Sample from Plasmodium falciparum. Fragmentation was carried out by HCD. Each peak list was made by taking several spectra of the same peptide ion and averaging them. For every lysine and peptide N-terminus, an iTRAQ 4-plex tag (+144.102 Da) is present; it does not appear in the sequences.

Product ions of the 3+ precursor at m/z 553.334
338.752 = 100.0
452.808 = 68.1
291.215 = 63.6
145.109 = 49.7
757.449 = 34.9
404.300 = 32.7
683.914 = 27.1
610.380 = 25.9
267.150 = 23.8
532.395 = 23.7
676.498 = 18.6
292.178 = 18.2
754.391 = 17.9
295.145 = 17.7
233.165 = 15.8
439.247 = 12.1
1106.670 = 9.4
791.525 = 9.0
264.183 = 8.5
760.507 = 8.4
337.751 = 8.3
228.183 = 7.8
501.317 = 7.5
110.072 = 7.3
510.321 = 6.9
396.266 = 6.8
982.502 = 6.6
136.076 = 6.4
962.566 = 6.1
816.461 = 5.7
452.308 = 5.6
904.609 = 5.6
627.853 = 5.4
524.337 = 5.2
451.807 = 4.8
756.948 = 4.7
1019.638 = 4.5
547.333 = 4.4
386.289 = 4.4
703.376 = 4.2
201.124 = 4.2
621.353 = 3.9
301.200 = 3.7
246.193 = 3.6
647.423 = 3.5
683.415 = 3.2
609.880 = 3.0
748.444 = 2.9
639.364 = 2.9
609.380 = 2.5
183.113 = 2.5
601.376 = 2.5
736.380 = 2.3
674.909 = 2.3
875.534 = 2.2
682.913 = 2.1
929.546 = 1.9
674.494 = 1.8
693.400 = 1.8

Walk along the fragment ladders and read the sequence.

Charge 3+ and m/z 553.334 put the neutral mass of the precursor at 1656.980 Da.

y ladder, read from the C-terminal end, beginning with water plus a proton (19.018):
y1 291.215: +272.197 = K(+144.10)
y2 404.300: +113.085 = L/I
y3 676.498: +272.198 = K(+144.10)
y4 791.525: +115.027 = D
y5 904.609: +113.084 = L/I
y6 1019.638: +115.029 = D
y7 1106.670: +87.032 = S
How far from the last y ion to MH+? 551.32 = a gap, not read here

Series: b; read from: N-terminus; start: a proton (1.007):
b1 292.178: +291.171 = F with the terminal +144.10
b2 439.247: +147.069 = F
b4 639.364: +200.117 = possibly L/I + S, or T + V (order not shown)
b5 754.391: +115.027 = D
b7 982.502: +228.111 = possibly D + L/I, or E + V, or M + P (order not shown)
Between the last b ion and the whole peptide (MH+ - H2O): 657.47 = a gap, not read here

The complement of y 1106.670 lies 113.08 from b 439.247: L/I

The spectrum is assigned to FFLSDLDKLK, calculated mass 1656.982 Da. The ladders do not distinguish L from I.

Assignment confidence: high, 99%
Peak assignments:
- y1+, 291.215
- y2+, 404.300
- y3+, 676.498
- y3++, 338.752
- y4+, 791.525
- y4++, 396.266
- y5+, 904.609
- y5++, 452.808
- y6+, 1019.638
- y6++, 510.321
- y7+, 1106.670
- y8++, 610.380
- y9++, 683.914
- b1+, 292.178
- b2+, 439.247
- b4+, 639.364
- b5+, 754.391
- b7+, 982.502
- b8++, 627.853
- y2-H2O+, 386.289
- y6-H2O++, 501.317
- y8-H2O++, 601.376
- y9-H2O++, 674.909
- b4-H2O+, 621.353
- b5-H2O+, 736.380
- a1+, 264.183
- a3+, 524.337
- prec-H2O+++, 547.333
- int LS-H2O, 183.113
- int LS, 201.124
- whole tag, 145.109